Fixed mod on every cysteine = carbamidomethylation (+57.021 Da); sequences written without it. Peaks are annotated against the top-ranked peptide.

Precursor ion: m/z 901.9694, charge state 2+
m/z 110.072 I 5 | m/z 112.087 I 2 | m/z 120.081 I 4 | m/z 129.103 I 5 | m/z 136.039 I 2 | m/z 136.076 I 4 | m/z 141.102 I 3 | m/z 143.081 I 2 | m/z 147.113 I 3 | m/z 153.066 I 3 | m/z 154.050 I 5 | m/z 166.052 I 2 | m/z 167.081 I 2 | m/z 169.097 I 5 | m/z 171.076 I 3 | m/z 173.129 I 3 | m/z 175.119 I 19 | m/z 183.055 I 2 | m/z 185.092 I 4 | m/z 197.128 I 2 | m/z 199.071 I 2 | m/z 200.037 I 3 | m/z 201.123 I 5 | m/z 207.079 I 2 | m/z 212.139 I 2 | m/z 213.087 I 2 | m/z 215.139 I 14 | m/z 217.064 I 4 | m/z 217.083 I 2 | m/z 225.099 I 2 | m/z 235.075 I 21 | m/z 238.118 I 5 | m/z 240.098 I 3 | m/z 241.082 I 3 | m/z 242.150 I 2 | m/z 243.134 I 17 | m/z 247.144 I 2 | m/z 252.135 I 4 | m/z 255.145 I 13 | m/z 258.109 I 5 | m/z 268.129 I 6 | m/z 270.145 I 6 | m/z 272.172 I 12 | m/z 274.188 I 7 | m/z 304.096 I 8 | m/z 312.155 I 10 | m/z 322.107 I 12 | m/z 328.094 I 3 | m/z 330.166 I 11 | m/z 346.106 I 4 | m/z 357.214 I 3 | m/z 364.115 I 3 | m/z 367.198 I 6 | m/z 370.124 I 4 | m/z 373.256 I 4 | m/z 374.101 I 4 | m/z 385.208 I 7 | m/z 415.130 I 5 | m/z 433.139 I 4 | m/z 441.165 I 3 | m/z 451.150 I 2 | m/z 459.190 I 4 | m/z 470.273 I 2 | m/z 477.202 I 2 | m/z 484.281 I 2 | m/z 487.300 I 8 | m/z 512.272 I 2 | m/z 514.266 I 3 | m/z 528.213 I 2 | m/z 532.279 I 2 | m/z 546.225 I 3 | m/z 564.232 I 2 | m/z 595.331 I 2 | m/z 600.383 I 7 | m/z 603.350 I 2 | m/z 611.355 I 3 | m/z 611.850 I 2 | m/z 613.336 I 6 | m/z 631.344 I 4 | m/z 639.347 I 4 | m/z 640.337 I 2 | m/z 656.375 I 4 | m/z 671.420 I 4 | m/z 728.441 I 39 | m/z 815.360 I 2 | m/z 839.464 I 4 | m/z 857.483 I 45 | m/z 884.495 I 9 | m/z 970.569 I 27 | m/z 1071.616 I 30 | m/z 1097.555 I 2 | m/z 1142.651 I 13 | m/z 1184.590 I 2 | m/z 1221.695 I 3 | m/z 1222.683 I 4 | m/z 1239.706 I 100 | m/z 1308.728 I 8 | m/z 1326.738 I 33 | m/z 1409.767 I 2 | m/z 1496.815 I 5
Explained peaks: 175.119 [y(1)]; 274.188 [y(2)]; 373.256 [y(3)]; 487.300 [y(4)]; 600.383 [y(5)]; 671.420 [y(6)]; 728.441 [y(7)]; 857.483 [y(8)]; 970.569 [y(9)]; 1071.616 [y(10)]; 1142.651 [y(11)]; 1239.706 [y(12)]; 1326.738 [y(13)]; 243.134 [b(2)]; 330.166 [b(3)]; 477.202 [b(4)]; 564.232 [b(5)]; 470.273 [y(4)-NH3]; 1221.695 [y(12)-H2O]; 1222.683 [y(12)-NH3]; 611.355 [y(12)-H2O²⁺]; 611.850 [y(12)-NH3²⁺]; 1308.728 [y(13)-H2O]; 1409.767 [y(14)-CH4SO]; 1496.815 [y(15)-CH4SO]; 312.155 [b(3)-H2O]; 459.190 [b(4)-H2O]; 546.225 [b(5)-H2O]; 815.360 [b(8)-H2O]; 215.139 [a(2)]; 141.102 [internal-PA-CO]; 167.081 [internal-SP-H2O]; 169.097 [internal-PA]; 185.092 [internal-SP]; 199.071 [internal-ES-H2O]; 207.079 [internal-SM(ox)-CO]; 217.064 [internal-SM(ox)-H2O]; 217.083 [internal-ES]; 235.075 [internal-SM(ox)]; 240.098 [internal-EGA-H2O]; 242.150 [internal-GAL]; 252.135 [internal-PAT-H2O]; 258.109 [internal-EGA]; 270.145 [internal-PAT]; 304.096 [internal-SM(ox)S-H2O]; 322.107 [internal-SM(ox)S]; 346.106 [internal-ESM(ox)-H2O]; 364.115 [internal-ESM(ox)]; 451.150 [internal-ESM(ox)S]; 512.272 [internal-PATLE]; 112.087 [imm. R-NH3]
Candidates:
#1 IESM(ox)SPATLEGALNVVR, probability 99%
Modifications: oxidation on M4; Error: -0.1 ppm; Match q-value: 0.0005; Neutral mass: 1801.924 Da; Residues whose order the peaks leave open: I1-E2

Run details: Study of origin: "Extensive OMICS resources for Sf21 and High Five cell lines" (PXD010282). Species in the dataset: Spodoptera frugiperda and Trichoplusia ni. The peptides come from proteins digested with trypsin. Where isotope peaks gave a fragment's charge, it was converted to its singly charged m/z.